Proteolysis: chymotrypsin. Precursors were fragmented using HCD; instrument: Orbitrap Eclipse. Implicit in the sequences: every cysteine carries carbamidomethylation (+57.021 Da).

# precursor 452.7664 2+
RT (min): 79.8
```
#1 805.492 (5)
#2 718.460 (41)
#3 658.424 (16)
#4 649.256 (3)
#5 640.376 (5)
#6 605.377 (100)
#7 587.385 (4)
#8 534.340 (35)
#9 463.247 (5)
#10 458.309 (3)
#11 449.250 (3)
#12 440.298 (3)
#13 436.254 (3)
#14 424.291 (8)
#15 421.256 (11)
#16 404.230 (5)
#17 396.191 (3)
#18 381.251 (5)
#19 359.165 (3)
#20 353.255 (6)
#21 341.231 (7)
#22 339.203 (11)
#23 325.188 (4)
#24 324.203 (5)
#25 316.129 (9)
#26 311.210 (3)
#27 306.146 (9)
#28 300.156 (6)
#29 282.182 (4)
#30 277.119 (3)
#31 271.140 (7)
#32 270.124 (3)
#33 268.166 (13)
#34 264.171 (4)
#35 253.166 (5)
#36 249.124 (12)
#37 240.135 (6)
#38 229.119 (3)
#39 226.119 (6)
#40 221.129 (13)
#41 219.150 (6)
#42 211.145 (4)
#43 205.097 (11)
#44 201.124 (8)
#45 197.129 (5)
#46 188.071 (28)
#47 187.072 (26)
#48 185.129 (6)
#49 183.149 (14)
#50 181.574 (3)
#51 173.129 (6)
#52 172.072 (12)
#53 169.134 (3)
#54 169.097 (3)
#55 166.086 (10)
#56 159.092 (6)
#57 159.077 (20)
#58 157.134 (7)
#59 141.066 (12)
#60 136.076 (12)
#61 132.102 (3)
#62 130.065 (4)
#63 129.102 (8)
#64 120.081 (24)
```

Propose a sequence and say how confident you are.
GEIAIRVF
How sure: very high

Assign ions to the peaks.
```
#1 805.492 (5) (?)
#2 718.460 (41) (y6)
#3 658.424 (16) (?)
#4 649.256 (3) (?)
#5 640.376 (5) (b6)
#6 605.377 (100) (y5)
#7 587.385 (4) (?)
#8 534.340 (35) (y4)
#9 463.247 (5) (?)
#10 458.309 (3) (?)
#11 449.250 (3) (?)
#12 440.298 (3) (internal AIRV)
#13 436.254 (3) (?)
#14 424.291 (8) (?)
#15 421.256 (11) (y3)
#16 404.230 (5) (y3-NH3)
#17 396.191 (3) (?)
#18 381.251 (5) (?)
#19 359.165 (3) (?)
#20 353.255 (6) (?)
#21 341.231 (7) (internal AIR)
#22 339.203 (11) (?)
#23 325.188 (4) (?)
#24 324.203 (5) (?)
#25 316.129 (9) (?)
#26 311.210 (3) (?)
#27 306.146 (9) (?)
#28 300.156 (6) (b3)
#29 282.182 (4) (?)
#30 277.119 (3) (?)
#31 271.140 (7) (?)
#32 270.124 (3) (?)
#33 268.166 (13) (?)
#34 264.171 (4) (?)
#35 253.166 (5) (?)
#36 249.124 (12) (?)
#37 240.135 (6) (?)
#38 229.119 (3) (?)
#39 226.119 (6) (?)
#40 221.129 (13) (?)
#41 219.150 (6) (?)
#42 211.145 (4) (?)
#43 205.097 (11) (?)
#44 201.124 (8) (?)
#45 197.129 (5) (?)
#46 188.071 (28) (?)
#47 187.072 (26) (b2)
#48 185.129 (6) (internal IA)
#49 183.149 (14) (?)
#50 181.574 (3) (?)
#51 173.129 (6) (?)
#52 172.072 (12) (?)
#53 169.134 (3) (?)
#54 169.097 (3) (?)
#55 166.086 (10) (y1)
#56 159.092 (6) (?)
#57 159.077 (20) (a2)
#58 157.134 (7) (internal IA-CO)
#59 141.066 (12) (?)
#60 136.076 (12) (?)
#61 132.102 (3) (?)
#62 130.065 (4) (?)
#63 129.102 (8) (?)
#64 120.081 (24) (immonium F)
```

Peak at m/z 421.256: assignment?
m/z 421.256 is assigned as y3, that is, the last 3 residues (RVF), charge 1+.

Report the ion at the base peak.
You are looking at y5 at m/z 605.377, which corresponds to the last 5 residues (AIRVF), charge 1+.